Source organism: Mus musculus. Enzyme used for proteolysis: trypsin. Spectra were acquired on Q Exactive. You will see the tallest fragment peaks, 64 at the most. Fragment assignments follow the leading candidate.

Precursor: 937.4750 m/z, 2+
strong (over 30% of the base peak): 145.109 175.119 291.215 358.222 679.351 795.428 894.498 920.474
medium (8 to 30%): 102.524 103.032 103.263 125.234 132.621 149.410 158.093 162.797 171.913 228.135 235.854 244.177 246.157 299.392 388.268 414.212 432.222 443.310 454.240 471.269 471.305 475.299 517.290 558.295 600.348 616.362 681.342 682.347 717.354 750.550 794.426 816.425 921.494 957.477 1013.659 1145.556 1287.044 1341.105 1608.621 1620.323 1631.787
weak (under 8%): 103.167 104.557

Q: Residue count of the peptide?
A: The peptide is 17 residues long.

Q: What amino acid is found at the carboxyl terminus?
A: The residue is arginine (R).

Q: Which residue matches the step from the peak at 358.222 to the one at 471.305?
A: The two peaks differ by 113.083; this matches leucine or isoleucine (L/I), residue mass 113.084.

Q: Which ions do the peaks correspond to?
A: y1 175.119 | y2 246.157 | y5 471.269 | y6 558.295 | y10 957.477 | y12 1145.556 | b1 244.177 | b2 358.222 | b3 471.305 | b4 600.348 | b6 816.425 | y1-17 158.093 | y5-17 454.240 | a3 443.310 | tag ion 145.109

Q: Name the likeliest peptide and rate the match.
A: [iTRAQ4plex]-VNLEESTGVENSPAGAR [99%]

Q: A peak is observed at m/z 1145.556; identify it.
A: The m/z 1145.556 peak is y12, meaning the last 12 residues (STGVENSPAGAR), charge 1+.

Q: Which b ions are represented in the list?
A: b1, b2, b3, b4 and b6.

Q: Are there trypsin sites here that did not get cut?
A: No missed sites.

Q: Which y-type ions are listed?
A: y1, y2, y5, y6, y10 and y12.